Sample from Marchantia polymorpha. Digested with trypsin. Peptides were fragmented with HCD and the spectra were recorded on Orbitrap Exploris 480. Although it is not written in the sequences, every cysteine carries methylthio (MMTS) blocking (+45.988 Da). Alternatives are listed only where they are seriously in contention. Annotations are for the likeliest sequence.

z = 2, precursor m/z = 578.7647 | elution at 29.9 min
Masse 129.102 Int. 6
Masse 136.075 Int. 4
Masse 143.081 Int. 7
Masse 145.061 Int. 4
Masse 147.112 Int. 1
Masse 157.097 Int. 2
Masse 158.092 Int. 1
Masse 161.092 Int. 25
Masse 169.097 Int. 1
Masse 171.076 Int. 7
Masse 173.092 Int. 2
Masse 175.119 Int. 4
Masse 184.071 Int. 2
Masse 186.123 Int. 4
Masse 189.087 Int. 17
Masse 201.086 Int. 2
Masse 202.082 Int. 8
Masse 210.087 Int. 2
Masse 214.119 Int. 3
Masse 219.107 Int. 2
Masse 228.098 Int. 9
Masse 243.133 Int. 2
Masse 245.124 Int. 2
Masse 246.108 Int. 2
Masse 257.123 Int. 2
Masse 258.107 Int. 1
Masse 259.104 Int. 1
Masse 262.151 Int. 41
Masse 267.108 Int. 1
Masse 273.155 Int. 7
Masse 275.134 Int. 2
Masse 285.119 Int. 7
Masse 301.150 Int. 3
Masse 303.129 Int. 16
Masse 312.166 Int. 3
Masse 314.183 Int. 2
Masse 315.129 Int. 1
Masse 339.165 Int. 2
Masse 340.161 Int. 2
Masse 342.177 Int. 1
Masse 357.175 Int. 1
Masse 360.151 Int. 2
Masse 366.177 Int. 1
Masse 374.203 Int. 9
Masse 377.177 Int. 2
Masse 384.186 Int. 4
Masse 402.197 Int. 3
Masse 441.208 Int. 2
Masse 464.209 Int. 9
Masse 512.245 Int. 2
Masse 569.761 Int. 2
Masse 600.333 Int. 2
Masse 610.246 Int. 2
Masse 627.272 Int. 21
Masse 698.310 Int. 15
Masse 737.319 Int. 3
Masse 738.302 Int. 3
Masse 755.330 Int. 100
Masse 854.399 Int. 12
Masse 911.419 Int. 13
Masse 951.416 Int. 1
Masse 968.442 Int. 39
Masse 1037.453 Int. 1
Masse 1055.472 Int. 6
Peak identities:
y1 +R	175.12
y2 +S	262.15
y3 +D	377.18
y4 +S	464.21
y5 +Y	627.27
y6 +A	698.31
y7 +G	755.33
y8 +V	854.40
y9 +G	911.42
y10 +G	968.44
y11 +S	1055.47
b2 +TS	189.09
b3 +G	246.11
b4 +G	303.13
b5 +V	402.20
y1-NH3	158.09
y2-NH3	245.12
y3-NH3	360.15
y5-NH3	610.25
y7-H2O	737.32
y7-NH3	738.30
y10-NH3	951.42
y11-H2O	1037.45
b2-H2O	171.08
b3-H2O	228.10
b4-H2O	285.12
b5-H2O	384.19
b6-H2O	441.21
b7-H2O	512.25
a2	161.09
a4	275.13
a5	374.20
precursor-H2O²⁺	569.76
int. GV-CO	129.10
int. SG	145.06
int. GV	157.10
int. SGG-H2O	184.07
int. SGG	202.08
int. GGV	214.12
int. SGGV	301.15
immonium Y	136.08
Suggested sequence: TSGGVGAYSDSR [99%]
Theoretical neutral mass: 1155.5156 Da
Precursor error: -0.7 ppm
Matched intensity: 89%
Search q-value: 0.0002
Protein: Aminotransferase class I/classII large domain-containing protein (AXG93_4689s1670, A0A176WKI5)
Species: Marchantia polymorpha
Order not fixed by the main ion series: none